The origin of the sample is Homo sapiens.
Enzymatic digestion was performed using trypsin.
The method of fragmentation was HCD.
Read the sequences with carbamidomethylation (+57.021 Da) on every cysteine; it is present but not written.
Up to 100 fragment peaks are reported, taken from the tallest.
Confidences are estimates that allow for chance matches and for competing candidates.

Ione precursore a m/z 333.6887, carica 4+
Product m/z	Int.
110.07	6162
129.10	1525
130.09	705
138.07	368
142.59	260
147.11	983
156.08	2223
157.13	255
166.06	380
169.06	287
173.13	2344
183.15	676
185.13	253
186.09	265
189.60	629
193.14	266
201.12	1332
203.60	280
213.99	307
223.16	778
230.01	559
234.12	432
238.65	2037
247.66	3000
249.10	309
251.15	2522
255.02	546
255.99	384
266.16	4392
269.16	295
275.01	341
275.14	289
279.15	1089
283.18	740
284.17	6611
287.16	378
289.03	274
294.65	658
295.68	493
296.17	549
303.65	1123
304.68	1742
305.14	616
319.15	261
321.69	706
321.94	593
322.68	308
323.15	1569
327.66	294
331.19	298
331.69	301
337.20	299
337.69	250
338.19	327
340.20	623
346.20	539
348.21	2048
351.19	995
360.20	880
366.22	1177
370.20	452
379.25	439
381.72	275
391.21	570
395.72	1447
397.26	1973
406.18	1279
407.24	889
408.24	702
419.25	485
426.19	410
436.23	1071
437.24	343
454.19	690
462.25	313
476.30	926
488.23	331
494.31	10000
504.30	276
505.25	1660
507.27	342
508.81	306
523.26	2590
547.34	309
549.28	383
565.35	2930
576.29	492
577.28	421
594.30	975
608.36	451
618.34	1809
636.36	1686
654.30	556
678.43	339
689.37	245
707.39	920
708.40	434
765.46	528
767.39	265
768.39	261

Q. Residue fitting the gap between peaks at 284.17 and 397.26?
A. The interval measures 113.09 and matches leucine or isoleucine (L/I), residue mass 113.08.

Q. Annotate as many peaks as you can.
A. 110.07 (immonium H), 129.10 (y1-H2O), 130.09 (y1-NH3), 142.59 (y2++), 147.11 (y1), 247.66 (y4++), 266.16 (y2-H2O), 283.18 (y5++), 284.17 (y2), 319.15 (b6-NH3++), 323.15 (int GQH), 327.66 (b6++), 338.19 (int HIS), 348.21 (int PIH), 379.25 (y3-H2O), 397.26 (y3), 419.25 (int APIH), 426.19 (a4), 436.23 (int GQHI), 454.19 (b4), 476.30 (y4-H2O), 494.31 (y4), 565.35 (y5), 654.30 (b6), 678.43 (y6), 765.46 (y7), 767.39 (b7)

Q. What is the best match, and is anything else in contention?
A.
  MGQHISLAPIHK - 0.99

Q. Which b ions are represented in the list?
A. b4, b6 and b7.

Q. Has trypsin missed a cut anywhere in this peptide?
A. Zero.

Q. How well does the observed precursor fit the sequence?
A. The computed m/z is 333.6868; the error is therefore +5.8 ppm.

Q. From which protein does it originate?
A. CDK-activating kinase assembly factor MAT1 (MNAT1, P51948), residues 229 to 240.